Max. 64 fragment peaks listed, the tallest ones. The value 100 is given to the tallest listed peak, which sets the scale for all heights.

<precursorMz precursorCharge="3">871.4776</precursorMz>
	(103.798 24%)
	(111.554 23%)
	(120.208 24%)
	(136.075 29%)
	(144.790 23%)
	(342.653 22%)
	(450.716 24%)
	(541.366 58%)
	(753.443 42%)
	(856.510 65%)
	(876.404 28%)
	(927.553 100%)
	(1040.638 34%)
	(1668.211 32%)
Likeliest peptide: KDSPLIVGLGEGENYIASDIPAILK (prob. 0.60) / other (prob. 0.40)
Fragment ions: {"136.075": "imm. Y", "541.366": "y5+", "753.443": "b7+", "856.510": "y8+", "927.553": "y9+", "1040.638": "y10+"}

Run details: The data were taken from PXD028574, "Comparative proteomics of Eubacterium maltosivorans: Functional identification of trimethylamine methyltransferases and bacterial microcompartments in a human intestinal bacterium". The biological material was derived from Eubacterium maltosivorans. Recorded for this sample: material: cells; medium: basal medium with 2.5 g/L peptone and 2.5 g/L yeast extract; treatment: carnitine; dose: 20 mM; time: late exponential phase. Enzyme used for proteolysis: trypsin. The mass spectrometer used was Orbitrap Exploris 480, with HCD as the fragmentation method.